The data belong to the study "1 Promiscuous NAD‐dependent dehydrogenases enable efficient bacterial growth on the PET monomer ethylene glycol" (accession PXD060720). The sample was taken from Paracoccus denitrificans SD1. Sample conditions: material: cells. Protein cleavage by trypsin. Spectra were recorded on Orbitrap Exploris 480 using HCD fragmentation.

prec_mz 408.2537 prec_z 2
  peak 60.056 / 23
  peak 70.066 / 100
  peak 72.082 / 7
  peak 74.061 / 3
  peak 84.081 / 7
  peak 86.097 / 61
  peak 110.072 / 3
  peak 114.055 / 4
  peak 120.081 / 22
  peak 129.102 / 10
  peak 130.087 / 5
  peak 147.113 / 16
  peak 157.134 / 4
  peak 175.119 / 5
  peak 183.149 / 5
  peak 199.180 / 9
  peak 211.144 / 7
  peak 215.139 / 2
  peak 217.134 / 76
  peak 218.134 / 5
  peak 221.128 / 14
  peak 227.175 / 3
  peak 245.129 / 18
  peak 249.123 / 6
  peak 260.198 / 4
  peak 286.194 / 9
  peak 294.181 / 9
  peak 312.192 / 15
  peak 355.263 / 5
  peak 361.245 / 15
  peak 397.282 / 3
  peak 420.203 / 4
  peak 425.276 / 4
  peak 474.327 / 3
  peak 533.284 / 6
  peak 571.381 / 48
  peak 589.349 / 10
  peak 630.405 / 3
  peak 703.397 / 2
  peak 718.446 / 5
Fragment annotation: y1 at 147.113, y2 at 260.198, y3 at 361.245, y4 at 474.327, y5 at 571.381, y5++ at 286.194, y6 at 718.446, b2 at 245.129, y1-H2O at 129.102, y1-NH3 at 130.087, a2 at 217.134, int. PI-CO at 183.149, int. PI at 211.144, int. IT at 215.139, int. PIT-H2O at 294.181, int. PIT at 312.192, int. PITI at 425.276, imm. P at 70.066, imm. T at 74.061, imm. K-NH3 at 84.081, imm. L/I at 86.097, imm. F at 120.081, a2 M+1 at 218.134
Sequences that fit:
#1 PFPITIK - 99%
Mods: none
Monoisotopic mass: 814.4953 Da
Error: -3.0 ppm
Backbone bonds with an ion: 6 of 6
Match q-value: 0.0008
Protein: Oligopeptide/dipeptide ABC transporter, ATPase subunit (Pden_0235, A1AYK5)
Measured neutral mass: 814.493 Da
Order not fixed by the main ion series: none